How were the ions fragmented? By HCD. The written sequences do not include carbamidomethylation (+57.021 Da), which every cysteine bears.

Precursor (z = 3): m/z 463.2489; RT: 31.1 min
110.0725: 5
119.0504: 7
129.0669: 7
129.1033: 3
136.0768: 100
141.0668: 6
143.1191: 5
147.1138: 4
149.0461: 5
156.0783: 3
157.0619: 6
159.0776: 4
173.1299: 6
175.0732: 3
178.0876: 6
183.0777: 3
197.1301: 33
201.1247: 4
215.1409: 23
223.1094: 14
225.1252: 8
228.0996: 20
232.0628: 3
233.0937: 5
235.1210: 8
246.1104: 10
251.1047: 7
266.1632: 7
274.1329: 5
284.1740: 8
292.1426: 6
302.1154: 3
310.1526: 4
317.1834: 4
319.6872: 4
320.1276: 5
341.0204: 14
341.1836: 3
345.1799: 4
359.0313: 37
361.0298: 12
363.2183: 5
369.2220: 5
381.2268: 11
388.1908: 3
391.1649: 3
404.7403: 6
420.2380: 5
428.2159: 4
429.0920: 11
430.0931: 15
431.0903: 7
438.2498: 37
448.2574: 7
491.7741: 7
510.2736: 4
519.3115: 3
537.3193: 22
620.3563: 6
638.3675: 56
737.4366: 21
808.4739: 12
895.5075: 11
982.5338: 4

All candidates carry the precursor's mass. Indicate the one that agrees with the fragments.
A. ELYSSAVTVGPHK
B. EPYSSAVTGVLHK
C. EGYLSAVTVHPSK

A, i.e. ELYSSAVTVGPHK. b and y ions with a match: 15 for A, 2 for B and 1 for C.

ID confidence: secure
Assignments: 147.1138 -> y1; 284.1740 -> y2; 381.2268 -> y3; 438.2498 -> y4; 537.3193 -> y5; 638.3675 -> y6; 319.6872 -> y6^2; 737.4366 -> y7; 369.2220 -> y7^2; 808.4739 -> y8; 404.7403 -> y8^2; 895.5075 -> y9; 448.2574 -> y9^2; 982.5338 -> y10; 491.7741 -> y10^2; 129.1033 -> y1-H2O; 266.1632 -> y2-H2O; 363.2183 -> y3-H2O; 420.2380 -> y4-H2O; 620.3563 -> y6-H2O; 225.1252 -> b2-H2O; 388.1908 -> b3-H2O; 215.1409 -> a2; 141.0668 -> int(SA-H2O); 157.0619 -> int(SS-H2O); 159.0776 -> int(SA); 173.1299 -> int(VT-CO); 175.0732 -> int(SS); 201.1247 -> int(VT); 223.1094 -> int(YS-CO); 228.0996 -> int(SSA-H2O); 233.0937 -> int(YS-H2O); 235.1210 -> int(PH); 246.1104 -> int(SSA); 251.1047 -> int(YS); 292.1426 -> int(GPH); 345.1799 -> int(SSAV); 110.0725 -> imm H; 136.0768 -> imm Y